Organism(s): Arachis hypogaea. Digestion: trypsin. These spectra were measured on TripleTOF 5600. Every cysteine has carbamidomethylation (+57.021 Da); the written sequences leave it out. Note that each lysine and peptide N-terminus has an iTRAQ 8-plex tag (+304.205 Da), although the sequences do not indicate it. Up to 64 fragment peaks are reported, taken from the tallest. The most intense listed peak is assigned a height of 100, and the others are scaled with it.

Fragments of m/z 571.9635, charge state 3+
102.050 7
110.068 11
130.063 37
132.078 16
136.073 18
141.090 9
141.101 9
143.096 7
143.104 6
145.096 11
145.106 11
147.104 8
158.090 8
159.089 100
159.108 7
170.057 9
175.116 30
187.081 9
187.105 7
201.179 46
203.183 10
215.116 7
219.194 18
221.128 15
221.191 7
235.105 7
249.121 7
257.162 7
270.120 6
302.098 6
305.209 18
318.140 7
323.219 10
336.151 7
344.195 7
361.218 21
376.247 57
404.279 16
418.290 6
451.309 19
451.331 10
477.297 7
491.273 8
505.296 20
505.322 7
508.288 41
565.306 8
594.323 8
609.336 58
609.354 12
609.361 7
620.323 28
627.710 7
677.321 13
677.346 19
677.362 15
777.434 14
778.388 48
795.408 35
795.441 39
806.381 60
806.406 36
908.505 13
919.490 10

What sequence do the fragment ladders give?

The precursor ion at m/z 571.9635 carries charge 3+, so its neutral mass is 1712.869 Da.

y ions, from the C-terminus, starting at water plus a proton (19.018):
y1 175.116: +156.098 = R
y3 361.218: +186.102 = maybe S + V; order not shown
y4 508.288: +147.070 = F
y5 609.336: +101.048 = T
y6 795.408: +186.072 = W
y7 908.505: +113.097 = L/I
Last y ion to MH+: 805.37 = unidentified residues

Series: b; read from: N-terminus; start: a proton (1.007):
b1 376.247: +375.240 = A with the terminal +304.21
b2 505.296: +129.049 = E
b3 620.323: +115.027 = D
b4 677.346: +57.023 = G
b5 806.381: +129.035 = E

Partial sequence: AEDGELWTF[gap 186.102]R. Read L as L or I.

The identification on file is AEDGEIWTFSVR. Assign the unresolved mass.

186.102: SV, 186.100 by calculation
Whole peptide: calculated 1712.868 Da, measured 1712.869.

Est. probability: 0.99
Explained peaks:
175.116  y1
361.218  y3
508.288  y4
609.336  y5
795.408  y6
908.505  y7
376.247  b1
505.296  b2
620.323  b3
677.346  b4
806.381  b5
158.090  y1-17
257.162  y2-17
344.195  y3-17
778.388  y6-17
477.297  a2
302.098  int EDG
159.089  imm W